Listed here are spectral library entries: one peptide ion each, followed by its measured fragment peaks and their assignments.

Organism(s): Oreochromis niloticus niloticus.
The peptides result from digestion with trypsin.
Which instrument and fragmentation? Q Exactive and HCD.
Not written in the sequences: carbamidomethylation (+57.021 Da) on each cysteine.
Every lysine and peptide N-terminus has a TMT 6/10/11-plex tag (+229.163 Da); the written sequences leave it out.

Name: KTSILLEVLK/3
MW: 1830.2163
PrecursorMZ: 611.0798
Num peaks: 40
101.071 9
110.071 30
120.081 21
136.076 20
230.170 84 cleaved tag
243.134 9 int LE
248.180 35
280.220 8
330.744 9
344.741 9 b_2(2+)
355.069 14
374.259 22
376.275 94 y_1
388.257 66 b_3(2+)
392.741 8
430.802 71
433.297 27
444.303 8
444.799 70 b_4(2+)
473.328 13
487.343 23
489.360 73 y_2
501.341 100 b_5(2+)
546.380 10
557.883 47 b_6(2+)
588.428 46 y_3
608.407 10
622.405 78 b_7(2+)
671.939 18 b_8(2+)
685.408 21
717.470 39 y_4
741.376 9
775.508 8 b_3
830.554 30 y_5
837.553 24
838.053 31
888.590 11 b_4
943.638 18 y_6
1001.677 12 b_5
1243.802 8 b_7
Confidence: 0.99

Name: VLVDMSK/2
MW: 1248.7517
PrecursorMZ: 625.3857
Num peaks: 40
102.055 5
110.072 7
159.092 13
173.150 7
175.157 6
176.160 7
186.153 5
188.160 8
229.167 4
230.170 100 cleaved tag
248.181 7
301.244 26 a_1
329.239 42 b_1
331.218 4
343.254 3
345.197 5
376.276 19 y_1
402.255 4
433.298 18
442.324 23 b_2
458.283 4
463.309 12 y_2
534.345 5
541.392 11 b_3
548.325 3
572.369 3
594.349 26 y_3
656.419 26 b_4
709.376 15 y_4
787.460 5 b_5
804.378 3
805.377 4
808.445 13 y_5
816.446 4
921.529 22 y_6
1020.595 6
1091.619 9
1092.629 19
1093.632 21
1094.641 22
Confidence: 0.99

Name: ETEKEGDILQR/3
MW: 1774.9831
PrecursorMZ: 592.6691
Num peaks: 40
101.071 5 imm. Q
102.056 4 imm. E
110.072 22
112.087 5 imm. R-17
120.081 4
136.076 11
158.092 10 y_1-17
167.056 13
169.098 4
173.150 6
175.119 54 y_1
175.157 4
188.160 5
230.171 63 cleaved tag
239.096 20
248.182 9
274.188 11
285.010 29
286.152 6 y_2-17
299.063 19
303.022 9
355.071 64
359.213 19 b_1
376.277 12
452.762 4
529.346 33 y_4
561.295 19
586.997 4 precursor-17(3+)
610.317 5
623.832 11
624.331 100 b_7(2+)
680.873 27 b_8(2+)
701.397 11 y_6
709.398 12 y_10(2+)
737.413 12 b_9(2+)
801.428 10
809.435 13
809.937 31
810.438 47
1092.532 4
Confidence: 0.99

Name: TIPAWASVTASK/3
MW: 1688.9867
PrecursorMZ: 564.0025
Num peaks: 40
101.071 9
102.055 10
110.071 15
120.081 46
145.097 8
159.091 100 imm. W
159.113 11
169.133 10
187.086 16
230.170 51 cleaved tag
248.180 13
270.145 6
327.145 9
331.217 14 b_1
343.254 6
376.275 60 y_1
399.738 11
444.302 46 b_2
463.307 49 y_2
489.360 7
523.344 15 b_3-18
534.345 32 y_3
543.335 12
571.340 18
573.344 10
584.396 10 a_4
610.377 8
612.392 79 b_4
635.392 51 y_4
670.410 12
702.387 9
711.423 13
740.449 7
770.476 7 a_5
783.492 7
798.470 16 b_5
830.445 7
869.507 8 b_6
938.529 14 b_7-18
956.541 6 b_7
Confidence: 0.99

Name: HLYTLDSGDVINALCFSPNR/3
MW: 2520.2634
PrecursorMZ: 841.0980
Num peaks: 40
110.072 10 imm. H
120.081 9 imm. F
133.043 9 imm. C(cam)
136.076 21 imm. Y
158.093 9 y_1-17
175.120 22 y_1
186.088 11 int NA
203.067 9 int DS
228.134 11 int IN
230.171 25 cleaved tag
260.088 15 int DSG
299.172 17 int INA
363.711 30 b_4-18(2+)
367.230 35 b_1
369.189 24 y_3-17
372.716 21 b_4(2+)
375.116 16 int DSGD
376.277 11
386.216 30 y_3
473.248 31 y_4
480.315 37 b_2
486.772 38 b_6(2+)
530.289 10 b_7(2+)
607.309 13 b_9-18(2+)
616.313 100 b_9(2+)
620.316 26 y_5
643.378 37 b_3
665.847 16 b_10(2+)
726.415 11 b_4-18
744.427 28 b_4
780.348 52 y_6
814.930 12 b_13(2+)
857.510 15 b_5
893.432 37 y_7
964.469 23 y_8
972.537 21 b_6
1078.511 59 y_9
1191.595 19 y_10
1231.618 48 b_9
1330.690 11 b_10
Confidence: 0.99